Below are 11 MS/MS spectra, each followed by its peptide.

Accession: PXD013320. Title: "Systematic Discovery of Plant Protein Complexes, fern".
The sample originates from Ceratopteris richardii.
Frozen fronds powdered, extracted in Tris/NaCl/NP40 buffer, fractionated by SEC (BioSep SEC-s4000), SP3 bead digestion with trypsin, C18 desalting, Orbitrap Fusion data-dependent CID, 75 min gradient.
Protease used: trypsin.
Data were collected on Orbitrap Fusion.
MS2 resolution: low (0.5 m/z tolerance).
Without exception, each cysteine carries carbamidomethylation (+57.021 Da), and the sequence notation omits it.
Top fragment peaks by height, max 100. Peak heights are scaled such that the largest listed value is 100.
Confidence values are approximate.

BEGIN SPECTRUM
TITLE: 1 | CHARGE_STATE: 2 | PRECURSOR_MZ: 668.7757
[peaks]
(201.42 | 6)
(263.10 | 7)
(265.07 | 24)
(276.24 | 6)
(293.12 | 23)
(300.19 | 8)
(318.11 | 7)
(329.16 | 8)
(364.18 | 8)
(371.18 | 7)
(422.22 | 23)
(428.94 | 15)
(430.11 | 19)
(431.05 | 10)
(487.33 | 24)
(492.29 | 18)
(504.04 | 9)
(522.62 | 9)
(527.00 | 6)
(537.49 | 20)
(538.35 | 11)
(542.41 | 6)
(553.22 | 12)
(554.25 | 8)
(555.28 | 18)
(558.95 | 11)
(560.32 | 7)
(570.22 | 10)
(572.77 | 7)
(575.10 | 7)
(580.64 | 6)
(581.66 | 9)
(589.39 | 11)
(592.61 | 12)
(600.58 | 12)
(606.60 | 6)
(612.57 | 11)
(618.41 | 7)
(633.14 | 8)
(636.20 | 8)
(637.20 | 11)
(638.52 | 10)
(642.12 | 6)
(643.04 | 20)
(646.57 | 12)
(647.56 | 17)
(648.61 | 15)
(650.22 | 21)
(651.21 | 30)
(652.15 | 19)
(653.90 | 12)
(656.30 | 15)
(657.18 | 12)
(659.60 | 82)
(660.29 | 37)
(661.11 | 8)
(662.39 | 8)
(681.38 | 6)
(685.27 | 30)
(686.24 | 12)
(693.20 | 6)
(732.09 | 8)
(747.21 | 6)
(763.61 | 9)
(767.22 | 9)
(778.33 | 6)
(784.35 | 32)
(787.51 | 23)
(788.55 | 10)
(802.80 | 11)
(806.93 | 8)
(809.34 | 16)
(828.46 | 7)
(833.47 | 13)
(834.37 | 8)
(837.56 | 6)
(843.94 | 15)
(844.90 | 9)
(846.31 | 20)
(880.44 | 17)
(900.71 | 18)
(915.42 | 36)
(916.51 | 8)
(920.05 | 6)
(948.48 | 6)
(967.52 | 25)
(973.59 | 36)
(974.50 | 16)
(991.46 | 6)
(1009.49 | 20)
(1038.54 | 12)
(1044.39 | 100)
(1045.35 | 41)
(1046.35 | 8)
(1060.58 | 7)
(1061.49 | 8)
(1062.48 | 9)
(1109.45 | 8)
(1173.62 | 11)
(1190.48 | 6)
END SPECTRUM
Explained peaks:
y8	1044.39
p-H2O++	659.60
y8 iso1	1045.35
y7	915.42
y6	784.35
y5	685.27
a2	265.07
b3	422.22
b2	293.12
b4	553.22
y5 iso1	686.24
y9	1173.62
y4	570.22
b6	767.22
y7 iso1	916.51
b8	1061.49
y2	276.24
b9	1190.48
Ranked matches:
- YEEMVDYMEK	secure, 99%
Chemical formula: C58H85N11O21S2
Calculated monoisotopic mass: 1335.5363 Da
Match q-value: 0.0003

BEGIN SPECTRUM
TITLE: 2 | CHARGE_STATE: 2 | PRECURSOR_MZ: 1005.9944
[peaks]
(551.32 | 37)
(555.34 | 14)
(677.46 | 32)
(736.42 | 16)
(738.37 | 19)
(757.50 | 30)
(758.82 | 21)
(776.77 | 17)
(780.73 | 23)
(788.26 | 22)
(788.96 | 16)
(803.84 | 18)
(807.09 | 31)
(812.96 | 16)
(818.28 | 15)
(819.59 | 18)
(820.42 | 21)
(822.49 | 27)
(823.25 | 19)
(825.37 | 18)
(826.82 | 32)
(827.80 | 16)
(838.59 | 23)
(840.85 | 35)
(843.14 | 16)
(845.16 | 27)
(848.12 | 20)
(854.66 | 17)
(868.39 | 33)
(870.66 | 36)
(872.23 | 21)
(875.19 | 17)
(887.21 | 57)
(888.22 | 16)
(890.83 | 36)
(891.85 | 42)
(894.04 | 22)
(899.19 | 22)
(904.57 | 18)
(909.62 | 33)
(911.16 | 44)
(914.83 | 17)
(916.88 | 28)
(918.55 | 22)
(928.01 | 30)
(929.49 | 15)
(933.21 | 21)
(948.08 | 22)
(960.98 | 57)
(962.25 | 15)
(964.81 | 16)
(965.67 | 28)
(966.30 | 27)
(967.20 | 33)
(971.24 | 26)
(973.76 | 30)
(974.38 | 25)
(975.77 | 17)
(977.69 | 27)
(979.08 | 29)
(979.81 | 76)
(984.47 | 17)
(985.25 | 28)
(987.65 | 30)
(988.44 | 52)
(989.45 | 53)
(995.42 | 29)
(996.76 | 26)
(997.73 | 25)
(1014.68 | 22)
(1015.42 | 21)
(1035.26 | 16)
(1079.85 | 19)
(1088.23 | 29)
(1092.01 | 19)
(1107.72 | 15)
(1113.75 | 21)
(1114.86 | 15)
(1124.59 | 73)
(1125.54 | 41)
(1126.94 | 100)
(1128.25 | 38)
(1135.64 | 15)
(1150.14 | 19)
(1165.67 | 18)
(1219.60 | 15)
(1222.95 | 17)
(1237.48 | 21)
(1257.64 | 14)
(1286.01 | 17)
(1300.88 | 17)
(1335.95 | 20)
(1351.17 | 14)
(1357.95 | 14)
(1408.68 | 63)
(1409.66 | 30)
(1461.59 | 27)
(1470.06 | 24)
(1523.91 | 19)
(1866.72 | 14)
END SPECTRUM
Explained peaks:
y11	1124.59
y14	1408.68
b8	887.21
y11 iso1	1125.54
y5	551.32
y9	909.62
y14 iso1	1409.66
y8	822.49
y12	1237.48
b9-NH3	984.47
b8 iso1	888.22
Ranked matches:
- VNEM[Oxidation]LGNINTSSALGAFEK	probable, 90%
Chemical formula: C85H139N23O31S
Calculated monoisotopic mass: 2009.9728 Da
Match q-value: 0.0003

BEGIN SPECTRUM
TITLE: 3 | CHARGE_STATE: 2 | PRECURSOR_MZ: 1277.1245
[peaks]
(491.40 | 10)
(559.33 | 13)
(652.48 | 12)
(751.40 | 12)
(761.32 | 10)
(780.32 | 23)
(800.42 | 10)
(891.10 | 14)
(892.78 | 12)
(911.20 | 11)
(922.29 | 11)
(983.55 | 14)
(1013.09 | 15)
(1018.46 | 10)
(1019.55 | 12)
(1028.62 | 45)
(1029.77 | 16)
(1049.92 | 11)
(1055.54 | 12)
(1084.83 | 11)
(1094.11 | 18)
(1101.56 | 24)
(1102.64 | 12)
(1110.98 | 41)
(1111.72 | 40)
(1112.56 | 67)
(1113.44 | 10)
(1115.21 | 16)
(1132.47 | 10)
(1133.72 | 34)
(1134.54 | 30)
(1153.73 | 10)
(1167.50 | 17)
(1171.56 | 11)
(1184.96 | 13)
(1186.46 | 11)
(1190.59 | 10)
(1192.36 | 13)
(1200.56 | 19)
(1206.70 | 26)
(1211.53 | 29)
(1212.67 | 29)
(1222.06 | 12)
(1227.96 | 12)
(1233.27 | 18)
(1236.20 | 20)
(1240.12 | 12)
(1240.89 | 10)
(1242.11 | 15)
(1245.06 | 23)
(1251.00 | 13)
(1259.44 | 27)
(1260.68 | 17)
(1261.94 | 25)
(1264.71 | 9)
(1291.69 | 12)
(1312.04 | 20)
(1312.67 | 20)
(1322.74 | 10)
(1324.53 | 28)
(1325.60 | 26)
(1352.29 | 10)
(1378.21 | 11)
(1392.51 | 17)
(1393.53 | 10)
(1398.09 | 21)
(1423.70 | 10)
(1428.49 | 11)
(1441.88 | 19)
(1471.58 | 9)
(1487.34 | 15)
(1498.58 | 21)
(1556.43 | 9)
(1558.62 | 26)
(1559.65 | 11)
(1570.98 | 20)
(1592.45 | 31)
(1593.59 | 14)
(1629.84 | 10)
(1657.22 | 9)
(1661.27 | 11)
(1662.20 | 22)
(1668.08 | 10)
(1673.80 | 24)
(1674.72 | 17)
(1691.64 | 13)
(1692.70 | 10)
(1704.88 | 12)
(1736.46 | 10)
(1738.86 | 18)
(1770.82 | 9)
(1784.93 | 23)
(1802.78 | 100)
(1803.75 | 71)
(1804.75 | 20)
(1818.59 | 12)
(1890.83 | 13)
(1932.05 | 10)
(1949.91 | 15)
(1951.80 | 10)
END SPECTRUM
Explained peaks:
y17	1802.78
y17 iso1	1803.75
y11	1112.56
y12 or b10-H2O	1211.53
y13 or b11-H2O	1324.53
y15	1558.62
b12	1441.88
y18	1949.91
y10	983.55
b6	751.40
y15 iso1	1559.65
y11 iso1	1113.44
b12-H2O	1423.70
y14	1471.58
Ranked matches:
- VLYEVFPM[Oxidation]SFLVEQAGGM[Oxidation]AFTGK	probable, 90%
Chemical formula: C118H177N25O34S2
Calculated monoisotopic mass: 2552.2331 Da
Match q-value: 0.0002

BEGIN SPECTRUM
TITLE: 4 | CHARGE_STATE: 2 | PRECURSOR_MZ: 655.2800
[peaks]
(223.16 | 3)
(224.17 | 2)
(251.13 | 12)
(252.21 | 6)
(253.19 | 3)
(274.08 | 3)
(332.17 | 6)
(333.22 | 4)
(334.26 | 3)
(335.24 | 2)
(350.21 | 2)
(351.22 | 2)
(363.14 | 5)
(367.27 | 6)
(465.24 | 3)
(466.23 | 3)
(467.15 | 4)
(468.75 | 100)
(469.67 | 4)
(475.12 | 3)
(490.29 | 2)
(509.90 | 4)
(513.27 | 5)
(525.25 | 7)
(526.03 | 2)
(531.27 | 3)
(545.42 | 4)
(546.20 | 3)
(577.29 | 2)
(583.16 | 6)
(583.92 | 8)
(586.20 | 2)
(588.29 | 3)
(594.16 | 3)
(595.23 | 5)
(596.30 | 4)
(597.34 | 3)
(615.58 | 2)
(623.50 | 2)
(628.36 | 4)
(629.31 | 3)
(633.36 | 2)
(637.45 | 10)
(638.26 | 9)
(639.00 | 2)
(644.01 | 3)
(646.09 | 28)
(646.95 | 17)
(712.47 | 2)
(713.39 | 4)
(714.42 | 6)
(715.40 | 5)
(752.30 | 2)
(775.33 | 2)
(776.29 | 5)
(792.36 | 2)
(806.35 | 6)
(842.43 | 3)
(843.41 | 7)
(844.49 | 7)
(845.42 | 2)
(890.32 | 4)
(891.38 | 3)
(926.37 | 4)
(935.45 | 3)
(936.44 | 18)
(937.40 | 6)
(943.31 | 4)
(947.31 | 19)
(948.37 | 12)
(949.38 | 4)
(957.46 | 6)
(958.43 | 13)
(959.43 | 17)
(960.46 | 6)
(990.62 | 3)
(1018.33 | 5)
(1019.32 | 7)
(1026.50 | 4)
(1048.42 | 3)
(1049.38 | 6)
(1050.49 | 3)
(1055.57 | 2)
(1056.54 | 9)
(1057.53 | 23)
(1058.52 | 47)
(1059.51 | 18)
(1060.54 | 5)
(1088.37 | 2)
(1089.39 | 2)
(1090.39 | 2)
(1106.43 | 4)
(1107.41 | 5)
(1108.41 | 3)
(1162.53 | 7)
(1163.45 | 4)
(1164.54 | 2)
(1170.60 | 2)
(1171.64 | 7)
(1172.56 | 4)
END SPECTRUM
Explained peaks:
p-H2O++	646.09
y8	947.31
y8 iso1	948.37
y3	367.27
b4	363.14
b10	1106.43
y5	628.36
y7	890.32
b9-NH3	926.37
b9	943.31
b3-H2O	274.08
y7 iso1	891.38
y6	775.33
b10-NH3	1089.39
y3-NH3	350.21
b10-H2O	1088.37
Ranked matches:
- GSFAGDM[Oxidation]NFYGK	probable, 90%
Chemical formula: C58H80N14O19S
Calculated monoisotopic mass: 1308.5445 Da
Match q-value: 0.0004

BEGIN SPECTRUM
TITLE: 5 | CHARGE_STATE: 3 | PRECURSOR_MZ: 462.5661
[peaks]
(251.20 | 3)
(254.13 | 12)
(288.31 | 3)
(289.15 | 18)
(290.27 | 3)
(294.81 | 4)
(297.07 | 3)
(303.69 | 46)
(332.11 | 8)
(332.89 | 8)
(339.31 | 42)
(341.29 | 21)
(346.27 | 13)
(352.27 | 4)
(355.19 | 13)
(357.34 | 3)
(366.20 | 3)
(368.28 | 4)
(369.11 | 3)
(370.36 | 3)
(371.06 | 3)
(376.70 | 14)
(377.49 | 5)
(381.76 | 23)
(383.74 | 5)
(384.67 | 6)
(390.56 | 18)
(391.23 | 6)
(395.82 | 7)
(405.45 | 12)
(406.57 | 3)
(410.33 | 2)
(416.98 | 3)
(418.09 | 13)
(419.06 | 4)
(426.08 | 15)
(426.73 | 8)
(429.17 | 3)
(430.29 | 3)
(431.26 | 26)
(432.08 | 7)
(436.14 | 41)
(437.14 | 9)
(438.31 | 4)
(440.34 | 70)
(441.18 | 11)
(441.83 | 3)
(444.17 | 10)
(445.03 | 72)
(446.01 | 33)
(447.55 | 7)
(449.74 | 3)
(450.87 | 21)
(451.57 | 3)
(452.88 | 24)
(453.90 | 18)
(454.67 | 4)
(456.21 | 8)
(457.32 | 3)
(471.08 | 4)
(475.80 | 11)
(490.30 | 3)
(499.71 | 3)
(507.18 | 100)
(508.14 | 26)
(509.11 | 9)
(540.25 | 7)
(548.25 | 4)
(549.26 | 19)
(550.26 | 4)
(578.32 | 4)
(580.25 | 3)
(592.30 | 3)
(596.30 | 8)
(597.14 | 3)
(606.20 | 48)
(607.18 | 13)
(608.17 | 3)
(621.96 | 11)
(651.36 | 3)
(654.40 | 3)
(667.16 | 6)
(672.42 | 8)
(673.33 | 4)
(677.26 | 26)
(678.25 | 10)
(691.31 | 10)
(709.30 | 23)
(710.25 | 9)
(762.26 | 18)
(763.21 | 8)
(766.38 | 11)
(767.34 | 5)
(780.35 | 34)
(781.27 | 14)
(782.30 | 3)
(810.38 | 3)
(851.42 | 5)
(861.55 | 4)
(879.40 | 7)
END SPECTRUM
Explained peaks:
y4	507.18
y8++	445.03
b8++	440.34
y5 or b11++	606.20
y5++	303.69
y6++	339.31
y3	436.14
b7	780.35
b8-H2O++	431.26
y4 iso1	508.14
y6	677.26
b6	709.30
b7-H2O++	381.76
b10++	549.26
b7++	390.56
y2	289.15
b7 iso1	781.27
b6-H2O++	346.27
b6++	355.19
y4++	254.13
b9++	475.80
y6 iso1	678.25
b6-H2O	691.31
b6 iso1	710.25
y3 iso1	437.14
b5	596.30
b8	879.40
b5 iso1	597.14
Ranked matches:
- ETHEVIAVAM[Oxidation]NR	secure, 99%
Chemical formula: C57H96N18O20S
Calculated monoisotopic mass: 1384.6769 Da
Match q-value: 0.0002

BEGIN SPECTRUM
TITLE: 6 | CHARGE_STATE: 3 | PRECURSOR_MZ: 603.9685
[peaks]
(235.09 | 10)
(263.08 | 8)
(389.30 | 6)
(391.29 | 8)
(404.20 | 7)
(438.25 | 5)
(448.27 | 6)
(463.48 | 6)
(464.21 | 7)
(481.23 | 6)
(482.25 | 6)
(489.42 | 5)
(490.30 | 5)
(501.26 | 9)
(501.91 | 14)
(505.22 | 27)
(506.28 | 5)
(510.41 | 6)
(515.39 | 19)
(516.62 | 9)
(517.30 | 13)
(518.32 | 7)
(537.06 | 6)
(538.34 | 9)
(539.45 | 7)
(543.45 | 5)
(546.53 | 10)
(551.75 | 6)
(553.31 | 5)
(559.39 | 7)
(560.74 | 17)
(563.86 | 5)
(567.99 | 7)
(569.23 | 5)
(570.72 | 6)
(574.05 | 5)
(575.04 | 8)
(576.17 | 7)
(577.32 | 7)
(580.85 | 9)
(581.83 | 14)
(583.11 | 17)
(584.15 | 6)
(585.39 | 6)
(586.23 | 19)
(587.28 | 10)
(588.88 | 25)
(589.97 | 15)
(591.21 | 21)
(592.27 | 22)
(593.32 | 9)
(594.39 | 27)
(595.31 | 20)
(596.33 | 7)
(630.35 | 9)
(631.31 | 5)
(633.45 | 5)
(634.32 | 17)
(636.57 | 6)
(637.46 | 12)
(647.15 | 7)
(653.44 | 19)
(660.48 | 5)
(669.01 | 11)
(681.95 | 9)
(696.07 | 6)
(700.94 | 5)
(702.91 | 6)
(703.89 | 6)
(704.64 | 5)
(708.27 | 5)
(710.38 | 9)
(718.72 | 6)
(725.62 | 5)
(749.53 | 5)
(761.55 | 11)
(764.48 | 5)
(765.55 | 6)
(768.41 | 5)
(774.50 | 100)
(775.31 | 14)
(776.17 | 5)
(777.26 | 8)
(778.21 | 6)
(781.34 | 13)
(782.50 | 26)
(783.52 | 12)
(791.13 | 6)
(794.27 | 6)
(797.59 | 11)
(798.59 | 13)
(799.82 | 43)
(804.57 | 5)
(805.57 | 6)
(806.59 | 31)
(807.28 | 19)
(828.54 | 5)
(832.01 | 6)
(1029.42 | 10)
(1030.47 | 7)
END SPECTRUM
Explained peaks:
y14++	774.50
y5	505.22
b10++	588.88
b5-NH3 or y11-H2O++	592.27
b5-H2O	591.21
b9++	515.39
b11++	653.44
y6	634.32
y7	781.34
b9	1029.42
a2	235.09
b12++	681.95
b4	538.34
b13++	710.38
y3	391.29
b2	263.08
b9 iso1	1030.47
y4	448.27
y5 iso1	506.28
b6	708.27
Ranked matches:
- YVFQAVHALFEGGTDR	secure, 99%
Chemical formula: C83H120N22O24
Calculated monoisotopic mass: 1808.8846 Da
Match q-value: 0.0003

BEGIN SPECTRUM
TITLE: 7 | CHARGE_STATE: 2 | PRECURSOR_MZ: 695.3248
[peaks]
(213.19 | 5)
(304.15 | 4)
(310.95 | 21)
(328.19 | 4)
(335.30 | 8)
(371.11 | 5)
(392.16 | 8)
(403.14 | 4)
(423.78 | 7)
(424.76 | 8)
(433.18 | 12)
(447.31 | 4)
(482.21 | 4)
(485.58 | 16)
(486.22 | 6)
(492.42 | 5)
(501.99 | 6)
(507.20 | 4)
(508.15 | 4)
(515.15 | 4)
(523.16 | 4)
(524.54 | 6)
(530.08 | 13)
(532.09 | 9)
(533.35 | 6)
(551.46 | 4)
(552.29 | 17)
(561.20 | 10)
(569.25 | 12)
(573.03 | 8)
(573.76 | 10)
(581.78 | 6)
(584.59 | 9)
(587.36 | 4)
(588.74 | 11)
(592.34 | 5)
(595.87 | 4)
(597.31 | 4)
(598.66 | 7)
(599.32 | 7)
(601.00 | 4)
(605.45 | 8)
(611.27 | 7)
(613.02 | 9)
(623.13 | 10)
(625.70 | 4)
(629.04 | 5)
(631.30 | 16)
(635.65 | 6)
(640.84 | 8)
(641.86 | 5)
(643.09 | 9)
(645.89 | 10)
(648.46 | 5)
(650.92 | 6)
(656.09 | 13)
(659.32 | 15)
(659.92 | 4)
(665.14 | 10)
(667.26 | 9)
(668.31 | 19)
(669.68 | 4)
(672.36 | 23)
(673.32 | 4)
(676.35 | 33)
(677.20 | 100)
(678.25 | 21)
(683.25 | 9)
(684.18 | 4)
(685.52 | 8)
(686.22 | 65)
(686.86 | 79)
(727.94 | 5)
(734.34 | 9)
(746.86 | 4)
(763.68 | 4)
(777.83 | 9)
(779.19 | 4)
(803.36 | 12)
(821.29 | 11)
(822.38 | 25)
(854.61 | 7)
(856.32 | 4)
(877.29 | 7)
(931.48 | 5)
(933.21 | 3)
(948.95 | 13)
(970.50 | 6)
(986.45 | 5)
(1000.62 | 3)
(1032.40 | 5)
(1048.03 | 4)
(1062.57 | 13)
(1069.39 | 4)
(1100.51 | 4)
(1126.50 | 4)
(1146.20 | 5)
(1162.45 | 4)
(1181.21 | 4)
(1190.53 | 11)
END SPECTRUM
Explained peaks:
p-H2O++	686.22
a6 or y5-H2O	672.36
b5-NH3	552.29
y10++	631.30
y8	1062.57
b5	569.25
y6-H2O	803.36
y3	433.18
y6	821.29
y9	1190.53
y4	561.20
b6-NH3	683.25
b3	328.19
y2	304.15
b9-NH3	1069.39
b6-NH3 iso1	684.18
Ranked matches:
- QAQLQMEQEER	secure, 99%
Chemical formula: C55H92N18O22S
Calculated monoisotopic mass: 1388.6354 Da
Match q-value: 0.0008

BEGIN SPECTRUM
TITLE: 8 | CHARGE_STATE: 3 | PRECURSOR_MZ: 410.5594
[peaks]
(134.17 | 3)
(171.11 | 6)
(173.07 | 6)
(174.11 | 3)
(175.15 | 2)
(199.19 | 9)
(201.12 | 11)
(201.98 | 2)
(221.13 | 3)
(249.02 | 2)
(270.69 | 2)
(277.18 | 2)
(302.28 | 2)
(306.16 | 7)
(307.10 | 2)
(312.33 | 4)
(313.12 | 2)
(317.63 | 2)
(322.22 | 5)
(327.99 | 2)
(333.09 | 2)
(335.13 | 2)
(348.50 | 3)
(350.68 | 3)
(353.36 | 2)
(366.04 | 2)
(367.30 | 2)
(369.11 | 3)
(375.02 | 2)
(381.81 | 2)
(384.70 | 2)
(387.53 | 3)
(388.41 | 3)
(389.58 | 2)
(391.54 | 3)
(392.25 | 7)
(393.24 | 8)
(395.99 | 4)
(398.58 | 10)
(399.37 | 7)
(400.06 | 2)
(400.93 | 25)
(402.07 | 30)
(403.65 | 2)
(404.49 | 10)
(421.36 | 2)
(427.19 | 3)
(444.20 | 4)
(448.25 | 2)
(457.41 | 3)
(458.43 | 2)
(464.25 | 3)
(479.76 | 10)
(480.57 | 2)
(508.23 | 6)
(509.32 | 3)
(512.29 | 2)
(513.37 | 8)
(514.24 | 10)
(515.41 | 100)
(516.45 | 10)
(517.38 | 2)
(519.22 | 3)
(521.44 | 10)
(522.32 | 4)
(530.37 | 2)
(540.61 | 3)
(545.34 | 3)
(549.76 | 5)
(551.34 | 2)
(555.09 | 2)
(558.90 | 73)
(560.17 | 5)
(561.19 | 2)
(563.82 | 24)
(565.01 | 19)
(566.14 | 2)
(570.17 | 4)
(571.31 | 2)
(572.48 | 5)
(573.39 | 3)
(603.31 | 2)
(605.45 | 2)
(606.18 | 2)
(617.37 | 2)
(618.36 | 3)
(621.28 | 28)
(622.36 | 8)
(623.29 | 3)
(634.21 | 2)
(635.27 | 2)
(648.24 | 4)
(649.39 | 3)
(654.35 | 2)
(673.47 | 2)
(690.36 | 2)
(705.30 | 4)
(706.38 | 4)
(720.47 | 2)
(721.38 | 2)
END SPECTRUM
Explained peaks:
y9++	515.41
y10++	558.90
b8++	402.07
b2	201.12
y8++	479.76
b8-H2O++	393.24
y2	312.33
y3	427.19
Ranked matches:
- LSAALYALDHR	secure, 99%
Chemical formula: C55H88N16O16
Calculated monoisotopic mass: 1228.6564 Da
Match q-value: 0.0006

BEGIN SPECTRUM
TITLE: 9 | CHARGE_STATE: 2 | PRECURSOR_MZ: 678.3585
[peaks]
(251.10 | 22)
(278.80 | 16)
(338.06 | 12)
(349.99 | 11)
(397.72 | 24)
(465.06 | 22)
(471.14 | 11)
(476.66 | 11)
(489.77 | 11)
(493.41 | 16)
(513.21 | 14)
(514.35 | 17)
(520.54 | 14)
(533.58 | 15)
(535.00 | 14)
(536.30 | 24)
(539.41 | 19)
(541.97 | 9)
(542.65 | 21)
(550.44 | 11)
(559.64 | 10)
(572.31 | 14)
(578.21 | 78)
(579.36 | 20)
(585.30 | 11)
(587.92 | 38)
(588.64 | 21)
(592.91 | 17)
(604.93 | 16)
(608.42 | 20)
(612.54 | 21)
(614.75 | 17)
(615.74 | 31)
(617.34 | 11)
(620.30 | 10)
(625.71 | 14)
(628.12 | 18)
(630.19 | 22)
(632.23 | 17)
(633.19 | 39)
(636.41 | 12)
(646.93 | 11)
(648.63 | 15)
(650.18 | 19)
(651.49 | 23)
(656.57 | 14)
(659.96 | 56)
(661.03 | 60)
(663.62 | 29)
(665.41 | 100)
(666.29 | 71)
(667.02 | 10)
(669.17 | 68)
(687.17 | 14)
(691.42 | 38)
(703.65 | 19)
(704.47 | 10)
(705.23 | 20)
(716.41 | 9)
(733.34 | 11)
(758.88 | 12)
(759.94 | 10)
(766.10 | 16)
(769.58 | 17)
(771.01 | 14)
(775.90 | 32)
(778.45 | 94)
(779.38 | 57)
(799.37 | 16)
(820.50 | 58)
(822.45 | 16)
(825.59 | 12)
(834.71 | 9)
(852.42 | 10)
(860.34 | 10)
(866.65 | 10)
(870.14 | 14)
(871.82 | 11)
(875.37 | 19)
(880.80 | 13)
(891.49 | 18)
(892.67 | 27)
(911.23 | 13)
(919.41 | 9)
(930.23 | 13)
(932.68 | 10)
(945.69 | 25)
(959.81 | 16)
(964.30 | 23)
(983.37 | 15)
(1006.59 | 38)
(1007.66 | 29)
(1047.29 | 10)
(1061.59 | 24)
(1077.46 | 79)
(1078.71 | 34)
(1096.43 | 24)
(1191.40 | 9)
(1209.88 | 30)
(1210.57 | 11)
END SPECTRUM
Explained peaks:
y5	665.41
y6	778.45
y9	1077.46
b5	578.21
p-H2O++	669.17
b7	820.50
y6 iso1	779.38
y8	1006.59
b6	691.42
y8 iso1	1007.66
b9	1096.43
y4	536.30
b4	465.06
a2	251.10
b5 iso1	579.36
y9++	539.41
y7	891.49
b8	983.37
b3	349.99
Ranked matches:
- DYADILEYLIK	secure, 99%
Chemical formula: C64H98N12O20
Calculated monoisotopic mass: 1354.7020 Da
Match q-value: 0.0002

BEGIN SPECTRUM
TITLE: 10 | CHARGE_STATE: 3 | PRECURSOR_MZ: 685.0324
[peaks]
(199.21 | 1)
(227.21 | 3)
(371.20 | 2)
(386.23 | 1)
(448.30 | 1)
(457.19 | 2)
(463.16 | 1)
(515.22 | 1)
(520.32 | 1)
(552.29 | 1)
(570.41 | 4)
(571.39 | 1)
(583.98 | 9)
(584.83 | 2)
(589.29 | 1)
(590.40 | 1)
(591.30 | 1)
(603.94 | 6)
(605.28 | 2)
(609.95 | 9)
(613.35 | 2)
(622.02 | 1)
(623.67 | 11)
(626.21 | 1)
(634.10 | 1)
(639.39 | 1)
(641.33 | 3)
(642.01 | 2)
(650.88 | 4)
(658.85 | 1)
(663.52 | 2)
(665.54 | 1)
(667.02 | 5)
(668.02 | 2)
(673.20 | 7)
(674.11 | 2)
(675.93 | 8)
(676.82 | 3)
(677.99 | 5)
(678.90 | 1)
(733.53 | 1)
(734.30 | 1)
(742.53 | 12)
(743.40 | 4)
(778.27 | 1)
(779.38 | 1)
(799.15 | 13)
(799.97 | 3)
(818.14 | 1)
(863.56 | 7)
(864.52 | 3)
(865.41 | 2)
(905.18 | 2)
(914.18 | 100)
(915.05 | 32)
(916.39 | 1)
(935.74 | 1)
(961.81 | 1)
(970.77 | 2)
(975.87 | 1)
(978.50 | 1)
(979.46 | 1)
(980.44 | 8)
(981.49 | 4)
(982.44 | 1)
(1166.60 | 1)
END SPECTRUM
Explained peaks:
y16++	914.18
y14++	799.15
y13++	742.53
y16+++	609.95
y15++	863.56
y12++	677.99
b2	227.21
Ranked matches:
- LITEIESQEDHAVQTVLK	secure, 99%
Chemical formula: C89H149N23O32
Calculated monoisotopic mass: 2052.0739 Da
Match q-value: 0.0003

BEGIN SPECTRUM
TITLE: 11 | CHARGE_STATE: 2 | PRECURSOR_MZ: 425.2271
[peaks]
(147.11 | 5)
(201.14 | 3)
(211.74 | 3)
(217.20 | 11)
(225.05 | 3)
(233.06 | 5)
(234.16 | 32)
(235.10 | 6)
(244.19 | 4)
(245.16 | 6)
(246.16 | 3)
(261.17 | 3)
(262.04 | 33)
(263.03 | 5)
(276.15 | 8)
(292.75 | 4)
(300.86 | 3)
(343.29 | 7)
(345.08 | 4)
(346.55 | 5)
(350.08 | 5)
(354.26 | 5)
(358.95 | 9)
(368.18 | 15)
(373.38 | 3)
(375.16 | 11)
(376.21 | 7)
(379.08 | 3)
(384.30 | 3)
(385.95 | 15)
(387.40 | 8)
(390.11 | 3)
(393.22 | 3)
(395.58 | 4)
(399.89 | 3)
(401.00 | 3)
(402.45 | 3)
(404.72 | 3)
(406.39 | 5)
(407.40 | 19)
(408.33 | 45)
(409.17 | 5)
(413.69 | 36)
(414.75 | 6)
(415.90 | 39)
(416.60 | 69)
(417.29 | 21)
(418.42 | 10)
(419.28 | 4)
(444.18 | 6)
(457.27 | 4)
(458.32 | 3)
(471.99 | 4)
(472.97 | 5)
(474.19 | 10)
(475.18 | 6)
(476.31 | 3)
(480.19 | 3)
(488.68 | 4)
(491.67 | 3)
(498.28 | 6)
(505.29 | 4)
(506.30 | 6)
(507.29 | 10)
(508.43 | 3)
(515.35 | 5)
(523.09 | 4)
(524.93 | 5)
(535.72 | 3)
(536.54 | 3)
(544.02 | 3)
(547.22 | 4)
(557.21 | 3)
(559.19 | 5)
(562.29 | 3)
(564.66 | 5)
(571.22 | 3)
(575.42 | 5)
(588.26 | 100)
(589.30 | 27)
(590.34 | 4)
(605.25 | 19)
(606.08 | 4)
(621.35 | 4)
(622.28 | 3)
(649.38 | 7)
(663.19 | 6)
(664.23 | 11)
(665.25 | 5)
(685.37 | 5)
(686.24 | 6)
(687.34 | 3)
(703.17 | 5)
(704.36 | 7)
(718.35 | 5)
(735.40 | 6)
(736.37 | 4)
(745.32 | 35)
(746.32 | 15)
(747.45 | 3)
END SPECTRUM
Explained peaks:
y5	588.26
p-H2O++	416.60
b2	262.04
a2	234.16
y5 iso1	589.30
y6++	368.18
y3	375.16
y4	474.19
y2	276.15
y6	735.40
b6-NH3	686.24
y6-NH3	718.35
y1	147.11
y6 iso1	736.37
b5-NH3	557.21
b6-NH3 iso1	687.34
Ranked matches:
- NFNVVEK	secure, 98%
Chemical formula: C38H60N10O12
Calculated monoisotopic mass: 848.4392 Da
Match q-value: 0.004